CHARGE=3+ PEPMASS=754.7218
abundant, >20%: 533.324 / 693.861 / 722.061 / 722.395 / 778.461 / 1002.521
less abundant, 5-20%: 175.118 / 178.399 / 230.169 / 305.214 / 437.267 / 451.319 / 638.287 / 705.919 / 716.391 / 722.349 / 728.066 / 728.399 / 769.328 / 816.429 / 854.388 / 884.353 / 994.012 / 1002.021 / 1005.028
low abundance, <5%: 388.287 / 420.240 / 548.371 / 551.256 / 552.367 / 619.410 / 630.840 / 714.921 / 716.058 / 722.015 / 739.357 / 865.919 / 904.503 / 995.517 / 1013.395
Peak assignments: precursor-H3PO4+++ isotope 722.395, precursor-H3PO4+++ 722.061, b_10-H3PO4++ 693.861, b_2 533.324, y_4 778.461, y_12-H3PO4++ 816.429, y_1 451.319, whole tag 305.214, b_8++ 630.840, y_2 552.367, y_6-H3PO4 904.503
Interpretation: [TMTpro]-LDIREEAEGS[Phospho]PETK[TMTpro]
Est. probability: 0.90
Calculated mass: 2261.1438 Da | Explained intensity: 58% | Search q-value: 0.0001 | From protein: Rho GTPase-activating protein 30 (ARHGAP30, Q7Z6I6) | Taxon: Homo sapiens | Observed mass: 2261.144 Da | Order not shown by the fragments: L1-D2, I3-E8, G9-S10, P11-E12

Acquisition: Species: Homo sapiens. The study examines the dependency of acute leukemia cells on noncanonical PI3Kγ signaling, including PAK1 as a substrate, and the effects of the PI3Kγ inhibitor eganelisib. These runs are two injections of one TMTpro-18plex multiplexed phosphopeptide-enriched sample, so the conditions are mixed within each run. Sample conditions: extract: phosphopeptide enrichment (Fe-NTA). The proteins underwent trypsin digestion. Setup: Orbitrap Fusion Lumos, HCD.